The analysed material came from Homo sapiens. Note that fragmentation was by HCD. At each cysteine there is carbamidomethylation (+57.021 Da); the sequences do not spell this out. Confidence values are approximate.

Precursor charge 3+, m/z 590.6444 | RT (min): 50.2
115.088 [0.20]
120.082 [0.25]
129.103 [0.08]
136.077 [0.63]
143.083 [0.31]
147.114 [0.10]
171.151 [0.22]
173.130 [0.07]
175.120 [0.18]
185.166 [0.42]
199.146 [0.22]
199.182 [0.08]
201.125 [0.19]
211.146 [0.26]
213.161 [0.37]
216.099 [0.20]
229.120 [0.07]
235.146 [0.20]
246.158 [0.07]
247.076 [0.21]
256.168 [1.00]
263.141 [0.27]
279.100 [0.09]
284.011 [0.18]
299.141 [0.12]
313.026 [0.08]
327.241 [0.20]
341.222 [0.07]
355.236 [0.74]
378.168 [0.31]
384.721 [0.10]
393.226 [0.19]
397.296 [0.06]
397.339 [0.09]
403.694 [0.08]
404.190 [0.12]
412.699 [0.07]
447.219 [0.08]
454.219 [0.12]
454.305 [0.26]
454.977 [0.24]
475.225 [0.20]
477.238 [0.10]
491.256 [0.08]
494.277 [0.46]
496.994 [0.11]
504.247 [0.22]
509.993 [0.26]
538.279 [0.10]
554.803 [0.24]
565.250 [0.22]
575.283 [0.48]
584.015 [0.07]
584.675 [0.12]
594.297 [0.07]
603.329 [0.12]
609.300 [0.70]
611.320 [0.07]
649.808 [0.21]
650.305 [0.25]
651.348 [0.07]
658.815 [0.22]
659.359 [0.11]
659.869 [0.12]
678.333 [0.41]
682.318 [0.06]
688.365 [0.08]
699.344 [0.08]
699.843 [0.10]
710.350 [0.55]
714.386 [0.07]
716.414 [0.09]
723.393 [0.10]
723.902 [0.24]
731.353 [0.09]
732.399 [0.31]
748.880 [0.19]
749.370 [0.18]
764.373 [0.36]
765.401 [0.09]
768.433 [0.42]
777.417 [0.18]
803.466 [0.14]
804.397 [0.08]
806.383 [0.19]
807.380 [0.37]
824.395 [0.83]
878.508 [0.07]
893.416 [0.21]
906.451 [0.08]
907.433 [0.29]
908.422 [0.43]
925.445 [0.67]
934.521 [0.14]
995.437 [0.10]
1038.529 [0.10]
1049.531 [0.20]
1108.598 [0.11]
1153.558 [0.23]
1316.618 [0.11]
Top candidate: AAIVVYDITNTDTFAR, probability 0.99
Mods: none; Molecular formula: C79H124N20O26; Precursor error: +6.7 ppm; Protein: Ras-related protein Rab-5C (RAB5C, P51148); Protein positions: 96-111; Measured neutral mass: 1768.911 Da
Ion assignments: a2 (115.088) | imm(F) (120.082) | imm(Y) (136.077) | b2 (143.083) | int VV-CO (171.151) | y1 (175.120) | int IV-CO (185.166) | int VV (199.146) | int DI-CO (201.125) | int IV (213.161) | int TN (216.099) | int DI (229.120) | int VY-CO (235.146) | y2 (246.158) | b3 (256.168) | int VY (263.141) | int YD (279.100) | a4 (327.241) | b4 (355.236) | int VYD (378.168) | y3 (393.226) | y7-H2O^2+ (403.694) | y7-NH3^2+ (404.190) | y7^2+ (412.699) | y8-H2O^2+ (454.219) | b5 (454.305) | int VVYD (477.238) | int VYDI (491.256) | y4 (494.277) | y5 (609.300) | y11-H2O^2+ (649.808) | y11-NH3^2+ (650.305) | y11^2+ (658.815) | y12-H2O^2+ (699.344) | y12-NH3^2+ (699.843) | y6 (710.350) | b7-H2O (714.386) | b7 (732.399) | y13-H2O^2+ (748.880) | y13-NH3^2+ (749.370) | y7-H2O (806.383) | y7 (824.395) | y8-H2O (907.433) | y8-NH3 (908.422) | y8 (925.445) | y9 (1038.529) | y10 (1153.558) | y11 (1316.618)